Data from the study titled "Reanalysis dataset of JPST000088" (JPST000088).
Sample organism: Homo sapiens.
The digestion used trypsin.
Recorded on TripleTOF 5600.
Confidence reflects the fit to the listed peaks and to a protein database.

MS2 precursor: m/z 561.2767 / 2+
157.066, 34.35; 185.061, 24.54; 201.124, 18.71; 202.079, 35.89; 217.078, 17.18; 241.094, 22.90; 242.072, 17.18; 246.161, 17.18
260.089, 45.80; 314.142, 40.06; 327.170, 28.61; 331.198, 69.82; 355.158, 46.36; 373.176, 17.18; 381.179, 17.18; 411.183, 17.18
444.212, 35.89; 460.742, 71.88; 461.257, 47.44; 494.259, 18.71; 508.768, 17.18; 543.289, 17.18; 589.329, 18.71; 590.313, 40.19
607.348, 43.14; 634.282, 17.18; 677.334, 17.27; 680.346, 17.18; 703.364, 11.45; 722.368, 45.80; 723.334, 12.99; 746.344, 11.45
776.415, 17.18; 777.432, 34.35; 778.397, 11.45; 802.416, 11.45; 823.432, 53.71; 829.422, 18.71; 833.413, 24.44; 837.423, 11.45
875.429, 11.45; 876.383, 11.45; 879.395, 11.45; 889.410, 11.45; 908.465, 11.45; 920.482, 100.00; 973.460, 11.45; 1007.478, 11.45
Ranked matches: {"SNPTDIYPSK": 0.99}
Chemical formula: C49H76N12O18
Intensity explained: 39%
Cleavages seen: 6 of 9
From protein: Tuberin (TSC2, P49815)
Neutral mass: 1120.539 Da
Order not shown by the fragments: S1-N2, P8-K10
Annotation:
157.066, 34.35 (?); 185.061, 24.54 (?); 201.124, 18.71 (?); 202.079, 35.89 (b2); 217.078, 17.18 (?); 241.094, 22.90 (?); 242.072, 17.18 (?); 246.161, 17.18 (?)
260.089, 45.80 (?); 314.142, 40.06 (?); 327.170, 28.61 (?); 331.198, 69.82 (y3); 355.158, 46.36 (?); 373.176, 17.18 (?); 381.179, 17.18 (?); 411.183, 17.18 (?)
444.212, 35.89 (?); 460.742, 71.88 (y8^2); 461.257, 47.44 (?); 494.259, 18.71 (y4); 508.768, 17.18 (?); 543.289, 17.18 (?); 589.329, 18.71 (y5-H2O); 590.313, 40.19 (y5-NH3)
607.348, 43.14 (y5); 634.282, 17.18 (?); 677.334, 17.27 (?); 680.346, 17.18 (?); 703.364, 11.45 (?); 722.368, 45.80 (y6); 723.334, 12.99 (?); 746.344, 11.45 (?)
776.415, 17.18 (?); 777.432, 34.35 (?); 778.397, 11.45 (?); 802.416, 11.45 (?); 823.432, 53.71 (y7); 829.422, 18.71 (?); 833.413, 24.44 (?); 837.423, 11.45 (?)
875.429, 11.45 (?); 876.383, 11.45 (?); 879.395, 11.45 (?); 889.410, 11.45 (?); 908.465, 11.45 (?); 920.482, 100.00 (y8); 973.460, 11.45 (?); 1007.478, 11.45 (?)